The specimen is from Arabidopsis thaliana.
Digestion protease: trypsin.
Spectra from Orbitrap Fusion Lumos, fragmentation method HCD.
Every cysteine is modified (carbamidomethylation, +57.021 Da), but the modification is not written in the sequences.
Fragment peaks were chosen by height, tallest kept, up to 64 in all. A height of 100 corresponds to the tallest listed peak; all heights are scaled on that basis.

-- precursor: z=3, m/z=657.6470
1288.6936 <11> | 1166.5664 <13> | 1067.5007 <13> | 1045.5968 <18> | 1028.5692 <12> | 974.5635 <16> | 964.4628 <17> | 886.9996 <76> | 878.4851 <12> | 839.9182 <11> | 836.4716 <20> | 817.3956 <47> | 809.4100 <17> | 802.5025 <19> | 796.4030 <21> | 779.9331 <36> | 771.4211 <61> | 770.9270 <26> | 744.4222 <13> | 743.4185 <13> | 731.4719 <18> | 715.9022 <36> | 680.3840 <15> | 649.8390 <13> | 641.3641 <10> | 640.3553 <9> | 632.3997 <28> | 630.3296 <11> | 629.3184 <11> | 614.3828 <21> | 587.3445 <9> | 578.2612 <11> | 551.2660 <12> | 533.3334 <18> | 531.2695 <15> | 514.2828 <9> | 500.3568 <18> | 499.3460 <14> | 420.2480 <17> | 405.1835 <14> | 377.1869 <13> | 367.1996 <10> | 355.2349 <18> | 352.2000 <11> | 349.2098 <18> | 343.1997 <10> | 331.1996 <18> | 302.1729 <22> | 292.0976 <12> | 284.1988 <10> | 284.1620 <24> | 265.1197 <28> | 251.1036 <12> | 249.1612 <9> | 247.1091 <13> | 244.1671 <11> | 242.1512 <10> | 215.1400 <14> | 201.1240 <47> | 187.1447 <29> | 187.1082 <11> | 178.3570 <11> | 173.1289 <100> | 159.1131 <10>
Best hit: EYSPAEKVEEAEEIGYK
Estimated probability: 0.90
Modified residues: none
Formula: C87H131N19O33
Calculated monoisotopic mass: 1969.9157 Da
Share of listed intensity explained: 10%
Cleavages seen: 6 of 16
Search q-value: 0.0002
Measured neutral mass: 1969.919 Da
Fragment annotation: a2 (265.1197), y3 (367.1996), y14+++ (531.2695), y14++ (796.4030), y7 (809.4100), y15++ (839.9182), y9 (1067.5007), y10 (1166.5664)
Likely interfering peptide: TVTIQAADKDQAVVLATTK (3+, m/z 658.37): b2 (201.1240), b3 (302.1729), y3 (349.2098), y4 (420.2480), y5 (533.3334), y6 (632.3997), y7 (731.4719), y10 (1045.5968)